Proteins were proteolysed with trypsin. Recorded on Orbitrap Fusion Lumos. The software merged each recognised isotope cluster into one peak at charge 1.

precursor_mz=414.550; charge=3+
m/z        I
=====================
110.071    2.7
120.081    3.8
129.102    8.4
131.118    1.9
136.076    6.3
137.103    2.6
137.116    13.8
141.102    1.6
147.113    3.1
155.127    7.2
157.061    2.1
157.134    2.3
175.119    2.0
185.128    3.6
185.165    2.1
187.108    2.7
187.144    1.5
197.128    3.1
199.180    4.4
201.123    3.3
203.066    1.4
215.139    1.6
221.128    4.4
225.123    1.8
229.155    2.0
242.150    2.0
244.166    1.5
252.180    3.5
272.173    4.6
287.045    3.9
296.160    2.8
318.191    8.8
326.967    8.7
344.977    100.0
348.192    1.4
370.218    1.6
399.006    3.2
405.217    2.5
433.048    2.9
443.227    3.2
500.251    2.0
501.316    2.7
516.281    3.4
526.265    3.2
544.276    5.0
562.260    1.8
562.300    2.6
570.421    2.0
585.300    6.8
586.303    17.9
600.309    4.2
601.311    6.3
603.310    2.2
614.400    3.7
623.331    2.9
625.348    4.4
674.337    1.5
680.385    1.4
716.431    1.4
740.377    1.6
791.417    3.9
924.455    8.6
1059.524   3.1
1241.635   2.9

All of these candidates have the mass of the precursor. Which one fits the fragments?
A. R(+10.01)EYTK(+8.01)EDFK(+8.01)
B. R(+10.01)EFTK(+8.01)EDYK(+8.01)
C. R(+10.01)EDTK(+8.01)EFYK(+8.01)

Candidate B: R(+10.01)EFTK(+8.01)EDYK(+8.01). Ion matches (b and y): 2 for A, 9 for B and 4 for C.

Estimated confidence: 0.99
Explained peaks:
155.13  y(1)
318.19  y(2)
562.26  y(4)
296.16  b(2)
443.23  b(3)
544.28  b(4)
680.39  b(5)
405.22  b(6)^2
924.46  b(7)
137.12  y(1)-H2O
526.27  b(4)-H2O
791.42  b(6)-H2O
516.28  a(4)
1241.64  prec
120.08  imm F
136.08  imm Y